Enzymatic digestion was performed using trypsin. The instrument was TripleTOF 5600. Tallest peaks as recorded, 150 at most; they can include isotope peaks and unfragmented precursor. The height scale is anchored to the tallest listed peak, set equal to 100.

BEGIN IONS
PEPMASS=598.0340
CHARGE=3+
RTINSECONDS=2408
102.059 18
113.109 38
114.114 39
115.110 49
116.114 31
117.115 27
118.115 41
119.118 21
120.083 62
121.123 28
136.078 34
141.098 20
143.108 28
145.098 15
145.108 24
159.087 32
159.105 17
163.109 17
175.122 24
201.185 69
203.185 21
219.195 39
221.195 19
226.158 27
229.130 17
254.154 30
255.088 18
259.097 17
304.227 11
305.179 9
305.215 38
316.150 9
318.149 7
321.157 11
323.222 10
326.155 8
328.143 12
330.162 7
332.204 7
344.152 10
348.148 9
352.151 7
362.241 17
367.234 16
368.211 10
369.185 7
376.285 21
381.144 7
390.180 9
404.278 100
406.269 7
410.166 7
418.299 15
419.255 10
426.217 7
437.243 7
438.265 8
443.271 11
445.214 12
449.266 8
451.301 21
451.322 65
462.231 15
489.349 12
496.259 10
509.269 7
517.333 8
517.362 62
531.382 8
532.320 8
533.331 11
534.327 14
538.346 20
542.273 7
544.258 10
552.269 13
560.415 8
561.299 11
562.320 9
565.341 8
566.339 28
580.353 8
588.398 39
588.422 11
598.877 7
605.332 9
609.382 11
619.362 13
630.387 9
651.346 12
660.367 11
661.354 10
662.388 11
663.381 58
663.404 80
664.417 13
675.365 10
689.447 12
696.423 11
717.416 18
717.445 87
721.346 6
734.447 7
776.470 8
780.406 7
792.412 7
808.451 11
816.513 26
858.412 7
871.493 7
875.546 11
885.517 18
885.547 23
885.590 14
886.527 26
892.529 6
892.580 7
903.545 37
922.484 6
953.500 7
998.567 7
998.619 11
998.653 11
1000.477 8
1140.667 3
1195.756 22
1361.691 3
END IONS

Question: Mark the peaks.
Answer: 451.32 (y1); 566.34 (y2); 663.40 (y3); 332.20 (y3 2+); 776.47 (y4); 538.35 (y7 2+); 404.28 (b1); 517.36 (b2); 588.40 (b3); 717.45 (b4); 816.51 (b5); 903.55 (b6); 885.55 (b6-H2O); 998.62 (b7-H2O); 376.29 (a1); 560.42 (a3); 689.45 (a4); 875.55 (a6); 316.15 (int(EVS)); 305.22 (cleaved tag); 113.11 (tag reporter); 114.11 (tag reporter); 115.11 (tag reporter); 116.11 (tag reporter); 117.12 (tag reporter); 118.12 (tag reporter); 119.12 (tag reporter)

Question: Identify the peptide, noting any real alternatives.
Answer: (itraq8)-VLAEVSLLPDK(itraq8) [confident]

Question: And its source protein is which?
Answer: FG-GAP repeat-containing protein (Ahy_B05g079284, A0A444Z9E2), residues 92 to 102; it is shared, with other genes numbering 1.